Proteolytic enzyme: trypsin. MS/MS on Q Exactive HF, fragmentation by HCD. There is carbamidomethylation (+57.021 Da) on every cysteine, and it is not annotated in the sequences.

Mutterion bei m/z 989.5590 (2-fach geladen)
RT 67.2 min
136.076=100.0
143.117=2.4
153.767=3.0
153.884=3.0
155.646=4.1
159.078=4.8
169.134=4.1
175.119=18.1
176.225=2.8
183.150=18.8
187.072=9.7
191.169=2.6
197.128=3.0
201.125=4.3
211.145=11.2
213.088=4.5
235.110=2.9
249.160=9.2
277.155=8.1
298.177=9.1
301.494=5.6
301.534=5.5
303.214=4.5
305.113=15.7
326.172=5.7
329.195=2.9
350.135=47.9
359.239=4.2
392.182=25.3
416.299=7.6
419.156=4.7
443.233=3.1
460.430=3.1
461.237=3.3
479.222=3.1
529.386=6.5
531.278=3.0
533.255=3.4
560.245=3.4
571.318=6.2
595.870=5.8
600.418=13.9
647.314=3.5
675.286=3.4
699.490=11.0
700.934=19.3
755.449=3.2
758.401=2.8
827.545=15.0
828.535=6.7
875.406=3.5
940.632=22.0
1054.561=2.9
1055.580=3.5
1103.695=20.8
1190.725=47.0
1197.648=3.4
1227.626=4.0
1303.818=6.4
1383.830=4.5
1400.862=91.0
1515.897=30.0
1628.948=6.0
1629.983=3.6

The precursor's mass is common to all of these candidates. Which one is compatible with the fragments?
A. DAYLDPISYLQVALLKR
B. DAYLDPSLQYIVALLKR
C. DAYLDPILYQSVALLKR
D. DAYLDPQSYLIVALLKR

Answer: A

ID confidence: 0.99
Identified fragments: {"y1 +R": 175.119, "y2 +K": 303.214, "y3 +L": 416.299, "y4 +L": 529.386, "y5 +A": 600.418, "y6 +V": 699.490, "y7 +Q": 827.545, "y8 +L": 940.632, "y9 +Y": 1103.695, "y10 +S": 1190.725, "y10^2": 595.870, "y11 +I": 1303.818, "y12 +P": 1400.862, "y12^2": 700.934, "y13 +D": 1515.897, "b2 +DA": 187.072, "b3 +Y": 350.135, "b8": 875.406, "y12-NH3": 1383.830, "a2": 159.078, "int. PI-CO": 183.150, "int. IS": 201.125, "int. PI": 211.145, "int. DP": 213.088, "int. AY": 235.110, "int. YL-CO": 249.160, "int. YL": 277.155, "int. PIS": 298.177, "int. LDP": 326.172, "int. YLD": 392.182, "int. PISY": 461.237, "imm. Y": 136.076}